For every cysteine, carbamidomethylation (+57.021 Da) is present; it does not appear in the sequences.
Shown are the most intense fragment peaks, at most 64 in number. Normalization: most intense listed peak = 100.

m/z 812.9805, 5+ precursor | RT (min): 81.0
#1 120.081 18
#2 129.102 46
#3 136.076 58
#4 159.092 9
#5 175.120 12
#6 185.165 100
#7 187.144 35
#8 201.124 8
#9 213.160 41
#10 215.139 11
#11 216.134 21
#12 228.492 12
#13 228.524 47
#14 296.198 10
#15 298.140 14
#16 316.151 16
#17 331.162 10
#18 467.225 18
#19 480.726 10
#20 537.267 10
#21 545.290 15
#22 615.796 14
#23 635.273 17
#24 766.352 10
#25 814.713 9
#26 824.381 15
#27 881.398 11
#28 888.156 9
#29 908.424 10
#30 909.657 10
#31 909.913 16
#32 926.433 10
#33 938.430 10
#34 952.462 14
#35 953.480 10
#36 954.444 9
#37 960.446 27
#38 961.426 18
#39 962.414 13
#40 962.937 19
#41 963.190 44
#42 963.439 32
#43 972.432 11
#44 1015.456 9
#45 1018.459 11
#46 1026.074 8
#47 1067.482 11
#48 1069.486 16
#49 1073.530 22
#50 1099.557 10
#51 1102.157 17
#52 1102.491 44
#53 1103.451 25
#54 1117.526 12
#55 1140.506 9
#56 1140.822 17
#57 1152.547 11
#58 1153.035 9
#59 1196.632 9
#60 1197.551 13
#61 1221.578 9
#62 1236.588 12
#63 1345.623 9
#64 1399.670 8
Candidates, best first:
- LVTISKDPYEACDGAHAVVICTEWDMFKELDYER | 99%
Elemental formula: C179H270N44O58S3
Calculated mass: 4059.8693 Da
Explained intensity: 42%
Protein: UDP-glucose 6-dehydrogenase (UGDH, O60701)
Protein positions: 394-427
Protein's organism: Homo sapiens
Interpreted peaks:
185.17: a2
136.08: imm Y
1102.49: y27+++ isotope
213.16: b2
120.08: imm F
961.43: y14++
467.23: y3
1102.16: y27+++
824.38: y6
952.46: y7
615.80: y9++
175.12: y1
1152.55: y18++
881.40: y13++
1067.48: y16++
972.43: y24+++
766.35: y11++
331.16: int. SKD
1099.56: y8
296.20: b3-H2O
1140.51: y28+++
1015.46: y25+++
1345.62: y10
159.09: imm W

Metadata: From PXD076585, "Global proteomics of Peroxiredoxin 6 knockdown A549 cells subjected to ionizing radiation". Source species: Homo sapiens. Cells lysed in TEAB/SDC, reduced with TCEP, alkylated with iodoacetamide, trypsin-digested, SDC removed with TFA, desalted; 500 ng on a PepMap C18 nanoLC, 100 min gradient, Orbitrap Exploris 480, DDA Top40 with HCD. Sample details: strain: A549; material: cells. Proteins were proteolysed with trypsin. Note that the data were acquired on Orbitrap Exploris 480 with HCD fragmentation.